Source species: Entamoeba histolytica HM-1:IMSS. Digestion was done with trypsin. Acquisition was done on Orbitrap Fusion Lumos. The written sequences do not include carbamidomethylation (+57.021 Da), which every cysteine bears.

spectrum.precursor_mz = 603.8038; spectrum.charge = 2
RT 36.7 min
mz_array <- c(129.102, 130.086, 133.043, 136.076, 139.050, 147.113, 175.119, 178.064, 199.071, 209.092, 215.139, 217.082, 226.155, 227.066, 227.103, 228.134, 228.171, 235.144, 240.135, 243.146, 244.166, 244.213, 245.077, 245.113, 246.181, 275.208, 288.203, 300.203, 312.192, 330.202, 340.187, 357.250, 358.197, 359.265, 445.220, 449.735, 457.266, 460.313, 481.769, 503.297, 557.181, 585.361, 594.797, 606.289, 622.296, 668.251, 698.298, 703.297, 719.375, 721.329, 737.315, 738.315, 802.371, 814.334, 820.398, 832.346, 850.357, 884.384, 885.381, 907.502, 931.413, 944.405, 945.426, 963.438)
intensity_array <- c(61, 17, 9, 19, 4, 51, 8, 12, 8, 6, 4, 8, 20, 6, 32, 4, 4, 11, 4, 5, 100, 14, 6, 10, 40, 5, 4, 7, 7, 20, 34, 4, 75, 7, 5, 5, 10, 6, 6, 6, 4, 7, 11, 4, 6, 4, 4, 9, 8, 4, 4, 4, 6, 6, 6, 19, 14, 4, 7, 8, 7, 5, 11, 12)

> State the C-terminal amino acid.
Lysine (K).

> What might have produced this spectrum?
EDSENKFIPK [0.99]

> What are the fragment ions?
147.113 y1; 244.166 y2; 357.250 y3; 481.769 y8(2+); 245.077 b2; 850.357 b7; 963.438 b8; 129.102 y1-H2O; 130.086 y1-NH3; 226.155 y2-H2O; 227.066 b2-H2O; 557.181 b5-H2O; 832.346 b7-H2O; 945.426 b8-H2O; 217.082 a2; 594.797 precursor-H2O(2+); 503.297 NKFI internal